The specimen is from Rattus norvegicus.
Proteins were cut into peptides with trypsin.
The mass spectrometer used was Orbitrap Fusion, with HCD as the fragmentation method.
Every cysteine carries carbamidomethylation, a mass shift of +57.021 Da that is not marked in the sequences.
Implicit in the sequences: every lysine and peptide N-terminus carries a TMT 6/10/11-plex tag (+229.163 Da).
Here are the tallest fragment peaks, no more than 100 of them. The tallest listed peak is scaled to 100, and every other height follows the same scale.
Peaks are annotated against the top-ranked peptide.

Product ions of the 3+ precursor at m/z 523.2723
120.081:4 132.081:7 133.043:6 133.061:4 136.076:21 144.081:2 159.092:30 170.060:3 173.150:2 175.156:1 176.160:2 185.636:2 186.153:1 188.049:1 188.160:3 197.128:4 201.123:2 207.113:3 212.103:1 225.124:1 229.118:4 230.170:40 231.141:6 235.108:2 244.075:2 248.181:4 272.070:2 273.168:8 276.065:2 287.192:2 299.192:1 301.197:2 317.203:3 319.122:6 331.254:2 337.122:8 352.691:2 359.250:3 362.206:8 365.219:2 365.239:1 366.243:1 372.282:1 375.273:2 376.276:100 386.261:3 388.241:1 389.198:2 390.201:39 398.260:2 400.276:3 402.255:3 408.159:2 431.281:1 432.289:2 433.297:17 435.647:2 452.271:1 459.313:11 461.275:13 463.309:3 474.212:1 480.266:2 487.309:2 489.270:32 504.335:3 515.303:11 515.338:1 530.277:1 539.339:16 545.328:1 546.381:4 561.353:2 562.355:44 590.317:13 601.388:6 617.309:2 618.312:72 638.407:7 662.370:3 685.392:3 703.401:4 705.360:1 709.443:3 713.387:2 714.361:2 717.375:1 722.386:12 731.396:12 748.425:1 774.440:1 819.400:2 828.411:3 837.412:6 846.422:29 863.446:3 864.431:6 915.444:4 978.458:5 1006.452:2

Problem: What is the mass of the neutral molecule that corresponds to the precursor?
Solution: 1566.795 Da, from (m/z − 1.00728) × 3.

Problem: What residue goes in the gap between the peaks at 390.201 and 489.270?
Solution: Observed difference: 99.069. Matching residue: valine (V). Residue mass: 99.068.

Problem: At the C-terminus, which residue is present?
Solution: K, that is, lysine.

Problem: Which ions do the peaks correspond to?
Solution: 376.276 y1; 562.355 y2; 722.386 y3; 837.412 y4; 390.201 b1; 489.270 b2; 618.312 b3; 731.396 b4; 846.422 b5; 1006.452 b6; 359.250 y1-NH3; 545.328 y2-NH3; 273.168 y2-NH3++; 705.360 y3-NH3; 819.400 y4-H2O; 713.387 b4-H2O; 828.411 b5-H2O; 362.206 a1; 461.275 a2; 590.317 a3; 703.401 a4; 978.458 a6; 201.123 int VE-CO; 229.118 int VE; 276.065 int DC; 133.043 imm. C(cam); 159.092 imm. W; 230.170 cleaved tag

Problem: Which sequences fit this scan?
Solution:
1. CVELDCWK: secure, 99%

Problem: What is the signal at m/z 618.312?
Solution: For m/z 618.312, the assignment is b3: the first 3 residues (CVE), charge 1+.

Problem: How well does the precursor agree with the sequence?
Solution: Referenced to the computed m/z of 523.2719, the error is +0.7 ppm.